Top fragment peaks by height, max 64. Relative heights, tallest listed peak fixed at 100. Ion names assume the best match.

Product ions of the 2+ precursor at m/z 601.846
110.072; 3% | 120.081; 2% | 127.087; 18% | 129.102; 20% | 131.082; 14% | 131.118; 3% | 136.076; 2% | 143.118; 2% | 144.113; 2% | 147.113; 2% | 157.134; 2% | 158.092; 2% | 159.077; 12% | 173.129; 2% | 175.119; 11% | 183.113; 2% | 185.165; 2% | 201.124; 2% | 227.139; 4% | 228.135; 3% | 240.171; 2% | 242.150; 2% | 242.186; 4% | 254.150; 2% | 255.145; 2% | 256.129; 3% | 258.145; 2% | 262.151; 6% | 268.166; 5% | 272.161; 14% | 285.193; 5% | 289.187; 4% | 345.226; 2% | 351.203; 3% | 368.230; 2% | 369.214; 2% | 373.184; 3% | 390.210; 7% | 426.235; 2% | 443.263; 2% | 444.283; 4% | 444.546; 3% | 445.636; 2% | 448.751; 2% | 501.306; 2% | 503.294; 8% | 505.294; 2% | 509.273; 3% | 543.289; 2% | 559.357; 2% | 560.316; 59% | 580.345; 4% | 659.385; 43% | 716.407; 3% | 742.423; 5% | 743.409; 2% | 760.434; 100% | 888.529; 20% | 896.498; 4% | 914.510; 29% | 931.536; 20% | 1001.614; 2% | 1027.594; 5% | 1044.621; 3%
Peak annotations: 175.119 (y1); 262.151 (y2); 390.210 (y3); 503.294 (y4); 560.316 (y5); 659.385 (y6); 760.434 (y7); 931.536 (y8); 1044.621 (y9); 159.077 (b2); 272.161 (b3); 443.263 (b4); 158.092 (y1-17); 373.184 (y3-17); 543.289 (y5-17); 742.423 (y7-18); 743.409 (y7-17); 914.510 (y8-17); 1027.594 (y9-17); 254.150 (b3-18); 426.235 (b4-17); 131.082 (a2); 173.129 (int TV-28); 183.113 (int TV-18); 201.124 (int TV); 242.150 (int LQ); 258.145 (int TVG); 285.193 (int IK[Carbamyl])
Ranked matches: {"SAIK[Carbamyl]TVGLQSR": 0.95}
Calculated monoisotopic mass: 1201.6779 Da; Share of listed intensity explained: 71%; Source protein: Very-long-chain 3-oxoacyl-CoA reductase (HSD17B12, Q53GQ0); Organism: Homo sapiens; Precursor neutral mass: 1201.677 Da

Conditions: The analysed material came from Homo sapiens. Experimental condition: clinical group: histologically normal; time: adult; material: adrenal gland; extract: SDS-PAGE gel protein fractionation; method: gel fractionation, LTQ Orbitrap Velos; fraction: 15. Enzymatic digestion was performed using trypsin. Fragmented using HCD.